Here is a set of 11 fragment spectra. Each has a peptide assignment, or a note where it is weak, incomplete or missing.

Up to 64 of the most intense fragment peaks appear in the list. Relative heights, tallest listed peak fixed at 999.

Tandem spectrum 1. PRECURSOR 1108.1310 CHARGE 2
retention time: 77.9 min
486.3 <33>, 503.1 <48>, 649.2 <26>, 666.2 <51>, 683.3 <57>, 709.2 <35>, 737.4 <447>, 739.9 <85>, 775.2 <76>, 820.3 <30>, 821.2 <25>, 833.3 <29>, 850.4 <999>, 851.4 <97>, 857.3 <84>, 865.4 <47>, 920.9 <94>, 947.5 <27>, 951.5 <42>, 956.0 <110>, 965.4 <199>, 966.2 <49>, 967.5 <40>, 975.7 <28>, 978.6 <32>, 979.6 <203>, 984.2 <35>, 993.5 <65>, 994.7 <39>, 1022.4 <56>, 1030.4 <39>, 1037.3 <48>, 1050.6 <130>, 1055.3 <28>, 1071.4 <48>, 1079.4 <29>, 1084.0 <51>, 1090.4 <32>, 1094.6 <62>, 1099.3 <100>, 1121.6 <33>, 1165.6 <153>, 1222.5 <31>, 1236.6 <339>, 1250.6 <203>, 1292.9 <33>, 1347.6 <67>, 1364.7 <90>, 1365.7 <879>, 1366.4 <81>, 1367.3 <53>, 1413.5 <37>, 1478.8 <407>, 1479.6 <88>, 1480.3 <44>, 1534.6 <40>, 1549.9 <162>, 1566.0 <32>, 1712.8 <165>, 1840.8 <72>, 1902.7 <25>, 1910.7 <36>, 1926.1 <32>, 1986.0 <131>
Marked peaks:
503.1 y4
666.2 y5
850.4 y7
965.4 y8
1094.6 y9
1165.6 y10
1236.6 y11
979.6 b3
1050.6 b4
1121.6 b5
1250.6 b6
1549.9 b9
1712.8 b10
857.3 b10(2+)
1840.8 b11
920.9 b11(2+)
486.3 y4-17
649.2 y5-17
947.5 y8-18
951.5 a3
1926.1 a12
737.4 b1 or y6
739.9 y13(2+) or b8(2+)
1365.7 y12 or b7
1478.8 y13 or b8
1099.3 precursor-18(2+)
851.4 y7 iso1
966.2 y8 iso1
Candidate: (tmtpro)-K(tmtpro)LEAAEDIAYQLSR
Conf.: 0.99
Could also be: none
Formula: C86[13C]14H165N21[15N]4O30

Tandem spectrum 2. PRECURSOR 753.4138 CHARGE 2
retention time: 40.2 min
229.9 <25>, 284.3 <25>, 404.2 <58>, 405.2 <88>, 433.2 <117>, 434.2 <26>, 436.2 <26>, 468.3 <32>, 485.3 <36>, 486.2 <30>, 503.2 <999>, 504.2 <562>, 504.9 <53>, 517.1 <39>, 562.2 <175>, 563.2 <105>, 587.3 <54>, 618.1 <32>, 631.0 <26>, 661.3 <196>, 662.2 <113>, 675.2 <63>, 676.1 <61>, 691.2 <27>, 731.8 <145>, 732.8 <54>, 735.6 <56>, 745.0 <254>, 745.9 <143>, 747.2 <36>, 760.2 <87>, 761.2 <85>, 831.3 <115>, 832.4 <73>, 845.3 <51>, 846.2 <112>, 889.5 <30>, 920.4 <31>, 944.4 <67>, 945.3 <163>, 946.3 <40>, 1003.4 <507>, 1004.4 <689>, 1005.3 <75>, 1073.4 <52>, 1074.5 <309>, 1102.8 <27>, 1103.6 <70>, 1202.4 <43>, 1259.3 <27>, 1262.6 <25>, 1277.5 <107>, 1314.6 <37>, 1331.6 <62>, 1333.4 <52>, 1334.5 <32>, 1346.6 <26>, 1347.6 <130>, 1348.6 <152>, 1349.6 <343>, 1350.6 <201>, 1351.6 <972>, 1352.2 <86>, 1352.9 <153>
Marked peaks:
404.2 y4
503.2 y5
618.1 y6
675.2 y7
845.3 y9
944.4 y10
1073.4 y11
433.2 b1
562.2 b2
661.3 b3
760.2 b4
831.3 b5
1003.4 b7
1331.6 b11
1314.6 b11-17
405.2 a1
1074.5 a8
434.2 b1 iso1
832.4 b5 iso1
Candidate: (tmtpro)-QEVVAGDVGTAR
Conf.: 0.99
Could also be: none
Formula: C57[13C]7H109N17[15N]2O22

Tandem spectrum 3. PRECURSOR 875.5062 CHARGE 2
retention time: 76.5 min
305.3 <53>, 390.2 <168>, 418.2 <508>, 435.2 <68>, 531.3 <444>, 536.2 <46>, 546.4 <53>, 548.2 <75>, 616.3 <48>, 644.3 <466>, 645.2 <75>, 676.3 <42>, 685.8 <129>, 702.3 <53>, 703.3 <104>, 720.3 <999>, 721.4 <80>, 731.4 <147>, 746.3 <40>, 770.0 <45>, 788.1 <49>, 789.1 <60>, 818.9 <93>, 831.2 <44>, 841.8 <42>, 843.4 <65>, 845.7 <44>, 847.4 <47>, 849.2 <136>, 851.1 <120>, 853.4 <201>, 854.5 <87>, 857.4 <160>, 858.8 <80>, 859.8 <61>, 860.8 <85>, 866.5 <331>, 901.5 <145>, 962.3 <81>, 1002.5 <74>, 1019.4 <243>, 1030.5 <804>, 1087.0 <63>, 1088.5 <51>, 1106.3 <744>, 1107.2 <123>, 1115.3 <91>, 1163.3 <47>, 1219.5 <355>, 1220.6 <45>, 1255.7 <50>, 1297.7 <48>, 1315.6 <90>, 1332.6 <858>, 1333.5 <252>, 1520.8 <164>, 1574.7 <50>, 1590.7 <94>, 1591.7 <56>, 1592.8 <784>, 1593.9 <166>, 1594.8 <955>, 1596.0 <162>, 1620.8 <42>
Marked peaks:
435.2 y3
536.2 y4
720.3 y6
849.2 y7
962.3 y8
1019.4 y9
1106.3 y10
1219.5 y11
1332.6 y12
418.2 b1
531.3 b2
644.3 b3
731.4 b4
901.5 b6
1030.5 b7
1315.6 b10
702.3 y6-18
831.2 y7-18
1088.5 y10-18
1297.7 b10-18
390.2 a1
616.3 a3
703.3 a4
866.5 precursor-18(2+)
645.2 b3 iso1
721.4 y6 iso1
1107.2 y10 iso1
1220.6 y11 iso1
1333.5 y12 iso1
Candidate: (tmtpro)-ILISGLEPSTPYR
Conf.: 0.99
Could also be: none
Formula: C74[13C]7H133N17[15N]2O23

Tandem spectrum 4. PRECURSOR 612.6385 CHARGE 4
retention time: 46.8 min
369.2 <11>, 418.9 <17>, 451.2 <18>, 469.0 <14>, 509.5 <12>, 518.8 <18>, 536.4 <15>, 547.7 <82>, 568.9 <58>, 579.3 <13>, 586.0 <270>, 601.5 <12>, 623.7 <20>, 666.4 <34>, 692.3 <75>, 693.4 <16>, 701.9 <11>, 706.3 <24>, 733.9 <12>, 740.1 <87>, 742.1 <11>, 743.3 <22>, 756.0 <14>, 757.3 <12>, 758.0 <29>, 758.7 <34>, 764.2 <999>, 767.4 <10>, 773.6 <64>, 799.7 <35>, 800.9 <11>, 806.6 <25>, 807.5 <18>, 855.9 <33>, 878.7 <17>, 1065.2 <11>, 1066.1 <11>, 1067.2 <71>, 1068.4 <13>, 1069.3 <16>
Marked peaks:
692.3 y3
706.3 y7(2+)
806.6 y9(2+)
855.9 y10(2+)
586.0 b8(3+)
547.7 b5(2+) or b7(3+)
693.4 y3 iso1
Candidate: (tmtpro)-K(tmtpro)VTVGK(tmtpro)DDIQK(tmtpro)
Conf.: 0.99
Could also be: none
Formula: C85[13C]28H195N19[15N]8O30

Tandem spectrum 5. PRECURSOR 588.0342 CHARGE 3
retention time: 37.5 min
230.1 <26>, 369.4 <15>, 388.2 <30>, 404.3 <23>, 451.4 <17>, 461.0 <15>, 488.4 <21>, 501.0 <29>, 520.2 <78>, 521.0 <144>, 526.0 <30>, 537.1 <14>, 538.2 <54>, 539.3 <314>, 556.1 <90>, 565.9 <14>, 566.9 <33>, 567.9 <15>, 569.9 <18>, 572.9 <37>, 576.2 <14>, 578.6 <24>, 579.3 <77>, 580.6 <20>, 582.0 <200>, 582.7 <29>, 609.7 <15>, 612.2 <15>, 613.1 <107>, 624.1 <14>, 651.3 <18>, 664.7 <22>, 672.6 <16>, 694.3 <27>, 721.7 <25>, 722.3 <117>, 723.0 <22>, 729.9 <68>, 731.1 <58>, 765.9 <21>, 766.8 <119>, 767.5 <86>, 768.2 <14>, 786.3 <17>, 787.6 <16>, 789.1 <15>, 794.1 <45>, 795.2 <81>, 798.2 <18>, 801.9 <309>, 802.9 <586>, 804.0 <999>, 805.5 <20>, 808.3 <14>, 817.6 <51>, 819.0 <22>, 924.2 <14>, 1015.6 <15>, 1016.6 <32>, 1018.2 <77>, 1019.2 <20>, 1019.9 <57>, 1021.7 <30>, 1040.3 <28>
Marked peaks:
538.2 y2
722.3 y4
521.0 b4(2+)
556.1 b5(2+)
613.1 b6(2+)
520.2 y2-18
582.0 precursor-18(3+)
Candidate: (tmtpro)-K(tmtpro)TSDALSK(tmtpro)
Conf.: 0.90
Could also be: none
Formula: C59[13C]21H139N13[15N]6O23

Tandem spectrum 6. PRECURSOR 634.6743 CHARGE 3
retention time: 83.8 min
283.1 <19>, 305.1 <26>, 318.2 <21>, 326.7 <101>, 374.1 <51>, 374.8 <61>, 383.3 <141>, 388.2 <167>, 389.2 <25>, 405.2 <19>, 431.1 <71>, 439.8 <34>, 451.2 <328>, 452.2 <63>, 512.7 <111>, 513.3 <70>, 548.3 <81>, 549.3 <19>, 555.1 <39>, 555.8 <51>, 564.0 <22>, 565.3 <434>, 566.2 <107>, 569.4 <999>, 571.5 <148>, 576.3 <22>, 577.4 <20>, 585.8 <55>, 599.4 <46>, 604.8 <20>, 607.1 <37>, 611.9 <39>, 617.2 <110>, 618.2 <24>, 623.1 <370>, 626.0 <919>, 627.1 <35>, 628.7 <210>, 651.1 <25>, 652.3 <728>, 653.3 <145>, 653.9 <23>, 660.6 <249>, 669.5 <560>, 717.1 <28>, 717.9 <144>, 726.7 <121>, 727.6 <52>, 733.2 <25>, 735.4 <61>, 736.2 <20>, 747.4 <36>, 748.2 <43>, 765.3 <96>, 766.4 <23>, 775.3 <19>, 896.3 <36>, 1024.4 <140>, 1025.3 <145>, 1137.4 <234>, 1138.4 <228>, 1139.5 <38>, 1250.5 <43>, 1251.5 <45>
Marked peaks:
451.2 y1
512.7 b6(2+)
726.7 b10(2+)
548.3 b2-18 or b7(2+)
628.7 precursor-18(3+)
Candidate: (tmtpro)-M(ox)NSLEQAEDLK(tmtpro)
Conf.: 0.80
Could also be: (tmtpro)-YEPAAVSEQGDK(tmtpro) (0.10)
Different peptides fit this precursor.

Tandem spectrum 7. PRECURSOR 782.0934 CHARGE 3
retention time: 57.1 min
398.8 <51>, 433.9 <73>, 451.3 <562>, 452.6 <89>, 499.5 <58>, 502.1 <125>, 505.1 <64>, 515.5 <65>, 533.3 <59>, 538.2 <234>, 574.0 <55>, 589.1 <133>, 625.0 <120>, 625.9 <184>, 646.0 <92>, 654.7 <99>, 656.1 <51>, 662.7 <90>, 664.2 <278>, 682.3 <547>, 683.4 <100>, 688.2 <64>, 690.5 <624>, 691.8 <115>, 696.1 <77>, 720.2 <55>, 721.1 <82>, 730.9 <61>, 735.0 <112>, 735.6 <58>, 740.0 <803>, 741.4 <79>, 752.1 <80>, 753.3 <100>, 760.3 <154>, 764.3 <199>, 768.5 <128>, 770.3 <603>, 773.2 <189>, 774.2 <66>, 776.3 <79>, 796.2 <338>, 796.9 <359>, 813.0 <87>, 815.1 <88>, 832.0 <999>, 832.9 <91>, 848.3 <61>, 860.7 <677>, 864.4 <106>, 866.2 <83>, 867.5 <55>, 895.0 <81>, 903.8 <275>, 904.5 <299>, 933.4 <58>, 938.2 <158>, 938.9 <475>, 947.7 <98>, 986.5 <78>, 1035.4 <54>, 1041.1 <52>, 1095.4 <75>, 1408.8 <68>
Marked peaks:
451.3 y1
538.2 y2
682.3 y4
753.3 y5
866.2 y6
433.9 y6(2+)
533.3 b2
654.7 b10(2+)
690.5 b11(2+)
740.0 b12(2+)
796.9 b13(2+)
832.0 b14(2+)
860.7 b15(2+)
903.8 b16(2+)
848.3 y6-18
646.0 b10-18(2+)
730.9 b12-18(2+)
895.0 b16-18(2+)
776.3 precursor-18(3+)
683.4 y4 iso1
Candidate: (tmtpro)-EVGPADQGSYAVIAGSSK(tmtpro)
Conf.: 0.90
Could also be: none
Formula: C90[13C]14H168N22[15N]4O34

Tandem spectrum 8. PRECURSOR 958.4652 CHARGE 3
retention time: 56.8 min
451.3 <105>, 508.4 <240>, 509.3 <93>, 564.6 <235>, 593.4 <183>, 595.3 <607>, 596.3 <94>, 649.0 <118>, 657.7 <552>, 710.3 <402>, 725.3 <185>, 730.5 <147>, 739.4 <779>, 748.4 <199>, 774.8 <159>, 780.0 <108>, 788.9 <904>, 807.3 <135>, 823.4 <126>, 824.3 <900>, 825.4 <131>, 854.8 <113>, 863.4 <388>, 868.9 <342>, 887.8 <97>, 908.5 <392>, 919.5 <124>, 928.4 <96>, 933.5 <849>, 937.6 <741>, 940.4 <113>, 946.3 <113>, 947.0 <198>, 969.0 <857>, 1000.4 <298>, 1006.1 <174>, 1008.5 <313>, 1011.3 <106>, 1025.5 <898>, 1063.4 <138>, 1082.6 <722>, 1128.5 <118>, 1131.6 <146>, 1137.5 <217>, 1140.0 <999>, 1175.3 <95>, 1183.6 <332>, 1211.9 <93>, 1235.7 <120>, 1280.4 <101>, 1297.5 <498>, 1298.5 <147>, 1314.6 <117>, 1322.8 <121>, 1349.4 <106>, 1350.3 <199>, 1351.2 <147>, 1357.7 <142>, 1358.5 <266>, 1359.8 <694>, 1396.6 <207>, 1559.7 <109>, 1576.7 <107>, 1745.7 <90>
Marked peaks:
451.3 y1
508.4 y2
595.3 y3
710.3 y4
824.3 y5
1008.5 y7
1137.5 y8
1297.5 y9
1396.6 y10
1559.7 y11
1745.7 y13
1006.1 y15(2+)
1063.4 y16(2+)
1235.7 y19(2+)
748.4 b4
863.4 b5
1000.4 b6
1128.5 b7
564.6 b7(2+)
593.4 b8(2+)
1314.6 b9
657.7 b9(2+)
739.4 b10(2+)
1576.7 b11
788.9 b11(2+)
868.9 b12(2+)
933.5 b13(2+)
969.0 b14(2+)
1025.5 b15(2+)
1082.6 b16(2+)
1140.0 b17(2+)
1183.6 b18(2+)
1211.9 b19(2+)
807.3 y5-17
919.5 y6-18
928.4 y14-18(2+)
780.0 b11-18(2+) or y18-18(3+)
937.6 y14(2+) or y6
509.3 y2 iso1
596.3 y3 iso1
825.4 y5 iso1
1298.5 y9 iso1
Candidate: (tmtpro)-VNTEDHQGEYVC(cam)EALNDSGK(tmtpro)
Conf.: 0.99
Could also be: none
Formula: C108[13C]14H191N29[15N]4O44S

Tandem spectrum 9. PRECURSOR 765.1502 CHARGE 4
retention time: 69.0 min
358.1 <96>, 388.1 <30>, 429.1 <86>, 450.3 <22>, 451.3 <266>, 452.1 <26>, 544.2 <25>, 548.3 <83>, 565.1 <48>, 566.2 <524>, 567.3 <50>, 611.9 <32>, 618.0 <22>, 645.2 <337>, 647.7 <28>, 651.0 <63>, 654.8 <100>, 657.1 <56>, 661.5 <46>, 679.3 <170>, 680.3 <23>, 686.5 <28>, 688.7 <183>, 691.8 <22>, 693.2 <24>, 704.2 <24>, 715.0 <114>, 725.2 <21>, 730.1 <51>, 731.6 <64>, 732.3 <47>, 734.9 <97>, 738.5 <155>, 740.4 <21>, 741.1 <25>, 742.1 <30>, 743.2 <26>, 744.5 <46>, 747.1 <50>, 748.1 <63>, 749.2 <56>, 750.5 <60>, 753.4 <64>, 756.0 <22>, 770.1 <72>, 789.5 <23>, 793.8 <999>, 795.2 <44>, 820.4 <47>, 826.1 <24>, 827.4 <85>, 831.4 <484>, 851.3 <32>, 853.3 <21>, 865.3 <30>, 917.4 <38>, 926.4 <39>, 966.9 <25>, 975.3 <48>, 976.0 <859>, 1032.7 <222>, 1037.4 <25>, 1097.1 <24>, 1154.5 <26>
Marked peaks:
451.3 y1
566.2 y2
679.3 y3
750.5 y4
865.3 y5
654.8 y9(2+)
827.4 b13(2+)
926.4 b15(2+)
976.0 b16(2+)
1032.7 b17(2+)
1097.1 b18(2+)
1154.5 b19(2+)
548.3 y2-18
452.1 y1 iso1
567.3 y2 iso1
680.3 y3 iso1
Candidate: (tmtpro)-NTESPAAIHPC(cam)GNPTVIEDALDK(tmtpro)
Conf.: 0.99
Could also be: none
Formula: C119[13C]14H215N31[15N]4O44S

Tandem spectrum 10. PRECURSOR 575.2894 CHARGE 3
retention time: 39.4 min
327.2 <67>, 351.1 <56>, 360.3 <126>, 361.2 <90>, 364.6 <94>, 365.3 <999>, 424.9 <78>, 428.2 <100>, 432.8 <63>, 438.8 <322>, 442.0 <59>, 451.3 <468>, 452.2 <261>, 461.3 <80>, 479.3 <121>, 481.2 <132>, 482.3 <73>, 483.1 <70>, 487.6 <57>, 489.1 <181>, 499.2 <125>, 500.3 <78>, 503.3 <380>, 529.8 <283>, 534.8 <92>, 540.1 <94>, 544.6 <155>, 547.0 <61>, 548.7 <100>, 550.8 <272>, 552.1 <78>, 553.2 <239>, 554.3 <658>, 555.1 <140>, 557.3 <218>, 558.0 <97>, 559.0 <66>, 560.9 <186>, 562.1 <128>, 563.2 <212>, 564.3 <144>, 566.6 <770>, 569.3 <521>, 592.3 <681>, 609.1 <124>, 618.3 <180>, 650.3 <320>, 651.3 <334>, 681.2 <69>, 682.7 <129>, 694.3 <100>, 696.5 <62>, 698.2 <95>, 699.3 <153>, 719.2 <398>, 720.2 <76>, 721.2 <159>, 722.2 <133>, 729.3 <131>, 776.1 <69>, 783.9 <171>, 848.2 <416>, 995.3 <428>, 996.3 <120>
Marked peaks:
489.1 y4
719.2 y6
360.3 y6(2+)
848.2 y7
995.3 y8
566.6 y9(2+)
479.3 b2
592.3 b3
729.3 b4
365.3 b4(2+)
438.8 b5(2+)
503.3 b6(2+)
682.7 b9(2+)
351.1 y6-18(2+)
461.3 b2-18
451.3 a2
618.3 y5 or b8(2+)
569.3 precursor-18(3+)
720.2 y6 iso1
996.3 y8 iso1
Candidate: (tmtpro)-SSIHFETEEANR
Conf.: 0.99
Could also be: none
Formula: C67[13C]7H115N19[15N]2O26

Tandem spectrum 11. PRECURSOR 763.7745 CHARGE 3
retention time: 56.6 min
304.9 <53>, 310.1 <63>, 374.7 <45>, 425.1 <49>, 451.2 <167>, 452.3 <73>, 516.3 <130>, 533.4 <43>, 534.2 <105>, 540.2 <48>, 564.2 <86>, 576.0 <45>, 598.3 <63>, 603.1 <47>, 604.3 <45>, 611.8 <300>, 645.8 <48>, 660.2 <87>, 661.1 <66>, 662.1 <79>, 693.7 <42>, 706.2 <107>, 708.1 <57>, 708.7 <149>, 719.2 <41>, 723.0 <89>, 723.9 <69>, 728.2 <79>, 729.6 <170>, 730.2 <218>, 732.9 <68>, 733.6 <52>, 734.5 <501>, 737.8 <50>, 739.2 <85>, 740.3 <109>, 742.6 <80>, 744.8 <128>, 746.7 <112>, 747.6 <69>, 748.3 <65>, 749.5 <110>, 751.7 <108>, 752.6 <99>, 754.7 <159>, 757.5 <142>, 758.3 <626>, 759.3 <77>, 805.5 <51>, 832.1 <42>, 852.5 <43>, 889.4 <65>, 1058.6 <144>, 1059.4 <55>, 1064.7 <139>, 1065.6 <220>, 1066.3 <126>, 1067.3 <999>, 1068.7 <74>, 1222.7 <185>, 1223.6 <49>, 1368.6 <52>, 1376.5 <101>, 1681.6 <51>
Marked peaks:
451.2 y1
564.2 y2
758.3 y4
1067.3 y7
534.2 y7(2+)
734.5 b4
425.1 b5(2+)
1222.7 b8
611.8 b8(2+)
660.2 b9(2+)
708.7 b10(2+)
740.3 y4-18
757.5 b11-18(2+)
759.3 y4 iso1
1223.6 b8 iso1
Candidate: (tmtpro)-TTARDPIYPPDPPIK(tmtpro)
Conf.: 0.99
Could also be: none
Formula: C93[13C]14H171N21[15N]4O29

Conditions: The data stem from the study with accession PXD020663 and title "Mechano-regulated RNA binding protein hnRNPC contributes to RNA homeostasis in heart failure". Origin (species): Homo sapiens. The study asks how extracellular matrix remodelling in heart failure changes the RNA-binding protein hnRNPC, its localisation to the sarcomeric Z-disk, and alternative splicing. The proteomics part uses hnRNPC immunoprecipitation and TMT-labelled quantitative proteomics. Proteins were proteolysed with trypsin. Instrument: Orbitrap Fusion Lumos, CID. Low-resolution MS/MS; allow 0.5 m/z on fragment masses.